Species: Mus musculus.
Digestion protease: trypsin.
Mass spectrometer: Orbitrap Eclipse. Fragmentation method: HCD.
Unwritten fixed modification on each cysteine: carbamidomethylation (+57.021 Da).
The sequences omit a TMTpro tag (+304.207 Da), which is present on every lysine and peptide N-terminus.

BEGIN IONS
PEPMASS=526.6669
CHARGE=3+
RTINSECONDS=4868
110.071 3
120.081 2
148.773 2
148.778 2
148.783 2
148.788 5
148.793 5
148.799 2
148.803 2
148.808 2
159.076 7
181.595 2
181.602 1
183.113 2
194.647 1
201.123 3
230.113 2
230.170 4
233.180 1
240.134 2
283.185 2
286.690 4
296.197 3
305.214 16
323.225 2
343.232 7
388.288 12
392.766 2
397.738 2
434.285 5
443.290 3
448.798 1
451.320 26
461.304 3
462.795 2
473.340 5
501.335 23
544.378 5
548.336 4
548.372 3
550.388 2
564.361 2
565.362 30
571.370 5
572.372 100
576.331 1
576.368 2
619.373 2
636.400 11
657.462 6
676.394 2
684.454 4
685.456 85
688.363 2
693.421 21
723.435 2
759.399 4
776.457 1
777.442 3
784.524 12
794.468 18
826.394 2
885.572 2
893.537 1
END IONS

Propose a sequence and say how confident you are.
PVALVTGANK (confidence 0.99)

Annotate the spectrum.
451.320 y1
565.362 y2
283.185 y2²⁺
636.400 y3
693.421 y4
794.468 y5
397.738 y5²⁺
893.537 y6
501.335 b2
572.372 b3
685.456 b4
784.524 b5
885.572 b6
548.336 y2-NH3
619.373 y3-NH3
676.394 y4-NH3
776.457 y5-H2O
777.442 y5-NH3
473.340 a2
544.378 a3
657.462 a4
159.076 TG internal
183.113 VT-H2O internal
201.123 VT internal
230.113 TGA internal
305.214 intact tag

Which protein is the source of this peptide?
Carbonyl reductase [NADPH] 1 (Cbr1, P48758), residues 6 to 15.

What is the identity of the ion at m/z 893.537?
m/z: 893.537 | Ion: y6 | Description: the last 6 residues (VTGANK), charge 1+

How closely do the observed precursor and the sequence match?
With a calculated m/z of 526.6672, the error comes to -0.6 ppm.